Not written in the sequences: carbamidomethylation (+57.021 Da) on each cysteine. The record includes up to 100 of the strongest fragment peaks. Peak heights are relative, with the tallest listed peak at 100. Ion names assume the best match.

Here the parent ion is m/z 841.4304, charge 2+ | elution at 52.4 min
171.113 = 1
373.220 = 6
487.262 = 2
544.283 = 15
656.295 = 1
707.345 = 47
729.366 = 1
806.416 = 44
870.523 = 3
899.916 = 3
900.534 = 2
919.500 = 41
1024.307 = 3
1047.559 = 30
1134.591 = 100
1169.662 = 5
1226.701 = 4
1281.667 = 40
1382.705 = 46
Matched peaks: y3 +PTR (373.220), y4 +N (487.262), y5 +G (544.283), y6 +Y (707.345), y7 +V (806.416), y8 +L (919.500), y9 +Q (1047.559), y10 +S (1134.591), y11 +F (1281.667), y12 +T (1382.705), b2 +GL (171.113)
Sequences that fit: {"GLETFSQLVYGNPTR": 0.99}
PTMs: none
Chemical formula: C75H116N20O24
Monoisotopic mass: 1680.8471 Da
Error: -0.5 ppm
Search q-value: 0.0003
Observed mass: 1680.846 Da

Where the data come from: The proteins underwent trypsin digestion. Mass spectrometer: Q Exactive.